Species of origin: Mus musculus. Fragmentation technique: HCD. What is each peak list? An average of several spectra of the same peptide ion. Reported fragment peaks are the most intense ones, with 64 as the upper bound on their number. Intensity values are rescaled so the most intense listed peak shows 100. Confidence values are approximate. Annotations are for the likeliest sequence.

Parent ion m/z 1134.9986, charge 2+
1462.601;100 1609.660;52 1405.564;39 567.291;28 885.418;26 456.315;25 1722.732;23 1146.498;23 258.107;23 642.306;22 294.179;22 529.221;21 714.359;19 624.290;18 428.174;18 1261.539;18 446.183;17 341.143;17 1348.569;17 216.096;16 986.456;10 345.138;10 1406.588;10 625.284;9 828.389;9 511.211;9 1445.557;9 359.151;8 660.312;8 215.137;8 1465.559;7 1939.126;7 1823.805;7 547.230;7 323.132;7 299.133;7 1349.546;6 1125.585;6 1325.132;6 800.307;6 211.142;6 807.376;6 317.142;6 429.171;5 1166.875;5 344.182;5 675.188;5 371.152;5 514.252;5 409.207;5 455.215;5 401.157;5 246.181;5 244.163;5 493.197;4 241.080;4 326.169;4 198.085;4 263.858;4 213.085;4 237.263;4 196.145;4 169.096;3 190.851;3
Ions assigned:
- 294.179: y2
- 567.291: y4
- 714.359: y5
- 828.389: y6
- 885.418: y7
- 986.456: y8
- 1146.498: y9
- 1261.539: y10
- 1348.569: y11
- 1405.564: y12
- 1462.601: y13
- 1609.660: y14
- 1722.732: y15
- 1823.805: y16
- 317.142: b3
- 446.183: b4
- 547.230: b5
- 660.312: b6
- 807.376: b7
- 1445.557: y13-NH3
- 299.133: b3-H2O
- 428.174: b4-H2O
- 529.221: b5-H2O
- 642.306: b6-H2O
- 198.085: internal SQ-H2O
- 215.137: internal TL
- 216.096: internal SQ
- 258.107: internal QE
- 326.169: internal ETL-H2O
- 341.143: internal QET-H2O
- 344.182: internal ETL
- 345.138: internal SQE
- 359.151: internal QET
- 429.171: b4-H2O+i
- 1406.588: y12+i
Best match: TSQETLFGGSDC[+57.0215]TGNFC[+57.0215]LFK
Estimated probability: 99%
Chemical formula: C97H145N25O34S2
Theoretical neutral mass: 2267.9827 Da
Protein match: Serotransferrin (Tf, Q921I1)
Location: 622-641
Protein's organism: Mus musculus